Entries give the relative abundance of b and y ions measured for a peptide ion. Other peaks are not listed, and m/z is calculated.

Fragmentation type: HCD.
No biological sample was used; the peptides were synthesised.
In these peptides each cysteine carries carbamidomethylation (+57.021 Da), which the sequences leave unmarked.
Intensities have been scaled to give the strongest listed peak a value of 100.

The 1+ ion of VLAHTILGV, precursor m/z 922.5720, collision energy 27
* ion at 288.1918, 2.0 = y3
* ion at 421.2558, 25.0 = b4
* ion at 522.3035, 53.0 = b5
* ion at 635.3875, 81.0 = b6
* ion at 639.3824, 21.0 = y6
* ion at 710.4196, 11.0 = y7
* ion at 748.4716, 100.0 = b7
* ion at 823.5036, 5.0 = y8

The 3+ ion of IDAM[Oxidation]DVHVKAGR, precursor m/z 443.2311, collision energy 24
* ion at 229.1183, 14.0 = b2
* ion at 300.1554, 2.0 = b3
* ion at 303.1775, 2.0 = y3
* ion at 334.2036, 3.0 = y6^2+
* ion at 383.7378, 8.0 = y7^2+
* ion at 431.2725, 5.0 = y4
* ion at 441.2512, 6.0 = y8^2+
* ion at 514.7689, 10.0 = y9^2+
* ion at 530.3409, 4.0 = y5
* ion at 550.2875, 62.0 = y10^2+
* ion at 607.8010, 100.0 = y11^2+
* ion at 667.3998, 5.0 = y6
* ion at 766.4683, 1.0 = y7
* ion at 881.4952, 2.0 = y8

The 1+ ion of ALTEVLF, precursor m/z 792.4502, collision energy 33
* ion at 166.0863, 5.7 = y1
* ion at 185.1284, 39.8 = b2
* ion at 279.1703, 20.5 = y2
* ion at 286.1761, 36.4 = b3
* ion at 415.2187, 100.0 = b4
* ion at 514.2871, 72.7 = b5

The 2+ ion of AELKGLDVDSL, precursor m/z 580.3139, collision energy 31
* ion at 132.1019, 62.0 = y1
* ion at 201.0870, 53.0 = b2
* ion at 219.1339, 100.0 = y2
* ion at 314.1711, 12.0 = b3
* ion at 334.1609, 8.0 = y3
* ion at 364.2029, 2.0 = b7^2+
* ion at 413.7371, 2.0 = b8^2+
* ion at 442.2660, 4.0 = b4
* ion at 471.2505, 8.0 = b9^2+
* ion at 499.2875, 8.0 = b5
* ion at 612.3715, 29.0 = b6
* ion at 727.3985, 73.0 = b7
* ion at 826.4669, 34.0 = b8
* ion at 846.4567, 10.0 = y8
* ion at 941.4938, 78.0 = b9
* ion at 959.5408, 20.0 = y9
* ion at 1028.5259, 15.0 = b10

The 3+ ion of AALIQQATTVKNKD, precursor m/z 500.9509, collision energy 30
* ion at 134.0448, 21.9 = y1
* ion at 143.0815, 42.2 = b2
* ion at 256.1656, 67.2 = b3
* ion at 262.1397, 15.6 = y2
* ion at 352.7005, 4.7 = y6^2+
* ion at 369.2496, 7.8 = b4
* ion at 376.1827, 15.6 = y3
* ion at 403.2243, 7.8 = y7^2+
* ion at 438.7429, 9.4 = y8^2+
* ion at 497.3082, 3.1 = b5
* ion at 502.7722, 26.6 = y9^2+
* ion at 504.2776, 23.4 = y4
* ion at 566.8015, 87.5 = y10^2+
* ion at 603.3461, 10.9 = y5
* ion at 620.3564, 3.1 = b12^2+
* ion at 623.3435, 100.0 = y11^2+
* ion at 679.8856, 46.9 = y12^2+
* ion at 704.3937, 15.6 = y6
* ion at 715.4041, 9.4 = y13^2+
* ion at 805.4414, 21.9 = y7
* ion at 876.4785, 25.0 = y8
* ion at 1004.5371, 20.3 = y9
* ion at 1132.5957, 4.7 = y10

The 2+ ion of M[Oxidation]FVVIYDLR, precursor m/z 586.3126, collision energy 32
* ion at 175.1190, 6.0 = y1
* ion at 288.2030, 70.0 = y2
* ion at 295.1111, 42.0 = b2
* ion at 394.1795, 61.0 = b3
* ion at 403.2299, 4.0 = y3
* ion at 493.2479, 6.0 = b4
* ion at 566.2933, 21.0 = y4
* ion at 679.3774, 44.0 = y5
* ion at 778.4457, 100.0 = y6
* ion at 877.5142, 63.0 = y7
* ion at 1024.5826, 12.0 = y8

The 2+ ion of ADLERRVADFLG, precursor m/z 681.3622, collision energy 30
* ion at 420.7379, 14.3 = b7^2+
* ion at 467.2669, 28.6 = y8^2+
* ion at 513.7700, 100.0 = b9^2+
* ion at 587.3042, 7.1 = b10^2+
* ion at 588.3302, 100.0 = y10^2+
* ion at 643.8462, 7.1 = b11^2+

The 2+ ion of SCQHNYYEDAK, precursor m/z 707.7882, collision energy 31
* ion at 147.1128, 84.0 = y1
* ion at 218.1499, 100.0 = y2
* ion at 248.0699, 31.0 = b2
* ion at 333.1768, 50.0 = y3
* ion at 462.2195, 13.0 = y4
* ion at 513.1874, 38.0 = b4
* ion at 599.2169, 7.0 = b9^2+
* ion at 625.2828, 25.0 = y5
* ion at 627.2303, 37.0 = b5
* ion at 788.3461, 22.0 = y6
* ion at 790.2937, 40.0 = b6
* ion at 902.3890, 42.0 = y7
* ion at 1039.4480, 47.0 = y8
* ion at 1197.4265, 42.0 = b9
* ion at 1268.4636, 9.0 = b10

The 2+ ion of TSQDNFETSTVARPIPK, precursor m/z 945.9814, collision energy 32
* ion at 147.1128, 11.0 = y1
* ion at 189.0870, 8.0 = b2
* ion at 244.1656, 88.0 = y2
* ion at 317.1456, 3.0 = b3
* ion at 432.1725, 15.0 = b4
* ion at 454.3024, 14.0 = y4
* ion at 535.3218, 2.0 = y10^2+
* ion at 546.2155, 8.0 = b5
* ion at 599.8431, 2.0 = y11^2+
* ion at 610.4035, 17.0 = y5
* ion at 673.3774, 2.0 = y12^2+
* ion at 681.4406, 38.0 = y6
* ion at 693.2839, 13.0 = b6
* ion at 719.3339, 2.0 = b13^2+
* ion at 730.3988, 10.0 = y13^2+
* ion at 767.8602, 2.0 = b14^2+
* ion at 780.5090, 26.0 = y7
* ion at 787.9123, 6.0 = y14^2+
* ion at 822.3264, 4.0 = b7
* ion at 824.4023, 2.0 = b15^2+
* ion at 851.9416, 12.0 = y15^2+
* ion at 881.5567, 31.0 = y8
* ion at 895.4576, 8.0 = y16^2+
* ion at 968.5887, 58.0 = y9
* ion at 1069.6365, 100.0 = y10
* ion at 1198.6790, 97.0 = y11
* ion at 1345.7474, 46.0 = y12
* ion at 1437.6605, 9.0 = b13
* ion at 1459.7904, 27.0 = y13
* ion at 1574.8173, 29.0 = y14
* ion at 1647.7972, 21.0 = b15